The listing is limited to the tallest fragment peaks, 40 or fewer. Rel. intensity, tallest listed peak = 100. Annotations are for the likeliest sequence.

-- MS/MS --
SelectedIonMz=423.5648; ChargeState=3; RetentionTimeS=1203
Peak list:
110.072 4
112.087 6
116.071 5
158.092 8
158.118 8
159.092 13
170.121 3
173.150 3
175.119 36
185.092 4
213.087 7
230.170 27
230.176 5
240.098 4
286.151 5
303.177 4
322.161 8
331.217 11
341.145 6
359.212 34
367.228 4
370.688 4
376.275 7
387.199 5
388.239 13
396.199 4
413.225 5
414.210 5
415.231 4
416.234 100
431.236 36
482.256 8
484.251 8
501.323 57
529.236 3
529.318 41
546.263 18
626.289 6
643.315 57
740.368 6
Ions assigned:
y1 175.119
y2 303.177
y3 431.236
y4 546.263
y5 643.315
y5++ 322.161
y6 740.368
y6++ 370.688
b1 359.212
b2 416.234
b3 529.318
y1-NH3 158.092
y2-NH3 286.151
y3-H2O 413.225
y3-NH3 414.210
y4-NH3 529.236
y5-NH3 626.289
a1 331.217
a2 388.239
a3 501.323
int(PD-CO) 185.092
int(PD) 213.087
int(PDQ) 341.145
imm R-NH3 112.087
intact tag 230.170
Possible peptides: {"(tmt)-EGIPPDQQR": "99%"}
Mods: a TMT 6/10/11-plex tag on the N-terminus; Theoretical neutral mass: 1267.6724 Da; Precursor error: +0.2 ppm; Intensity explained: 85%; Bonds covered: 8 of 8; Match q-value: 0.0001; Precursor neutral mass: 1267.673 Da

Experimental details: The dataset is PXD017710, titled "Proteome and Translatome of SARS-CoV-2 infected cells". Sample: Homo sapiens. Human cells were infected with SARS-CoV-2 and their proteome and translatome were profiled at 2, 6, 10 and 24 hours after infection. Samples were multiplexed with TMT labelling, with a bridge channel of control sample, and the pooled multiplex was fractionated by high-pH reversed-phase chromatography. Experimental condition: run type: fraction series; material: cells; fraction: 1. The digesting enzyme was trypsin. Data were collected with HCD fragmentation on Q Exactive HF.